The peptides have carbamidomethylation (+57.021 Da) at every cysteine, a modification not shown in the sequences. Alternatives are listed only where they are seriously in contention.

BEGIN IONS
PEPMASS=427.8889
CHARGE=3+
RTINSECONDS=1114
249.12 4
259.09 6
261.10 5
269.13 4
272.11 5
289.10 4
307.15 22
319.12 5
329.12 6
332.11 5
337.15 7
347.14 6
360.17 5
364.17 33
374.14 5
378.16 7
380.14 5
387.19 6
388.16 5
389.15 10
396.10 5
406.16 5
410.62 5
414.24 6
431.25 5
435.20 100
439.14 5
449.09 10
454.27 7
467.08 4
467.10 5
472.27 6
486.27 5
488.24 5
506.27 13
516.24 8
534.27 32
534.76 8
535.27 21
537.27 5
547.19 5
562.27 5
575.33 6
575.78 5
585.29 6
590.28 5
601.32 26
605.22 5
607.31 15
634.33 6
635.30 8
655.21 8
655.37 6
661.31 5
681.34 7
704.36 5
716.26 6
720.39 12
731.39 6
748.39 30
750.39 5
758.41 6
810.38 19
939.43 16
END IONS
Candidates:
1. LTKEEFVAGCK (confidence 99%)
Formula: C56H92N14O18S; Calculated monoisotopic mass: 1280.6435 Da; Matched intensity: 54%; Bonds covered: 7 of 10; Residues the ladder does not order: L1-K3, C10-K11
Assignments: 435.20 -> y(4); 364.17 -> y(3); 534.27 -> y(5); 748.39 -> b(6); 601.32 -> b(5); 307.15 -> y(2); 810.38 -> y(7); 939.43 -> y(8); 720.39 -> a(6); 454.27 -> b(4)-H2O; 681.34 -> y(6); 472.27 -> b(4); 387.19 -> internal-KEE; 259.09 -> internal-EE; 347.14 -> y(3)-NH3; 406.16 -> internal-EEF; 575.78 -> y(10)-H2O++; 289.10 -> internal-AGC

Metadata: Organism of origin: Adineta vaga. The sample: material: whole animal soluble protein extract. Enzymatic digestion was performed using trypsin. Spectrometer: timsTOF Pro.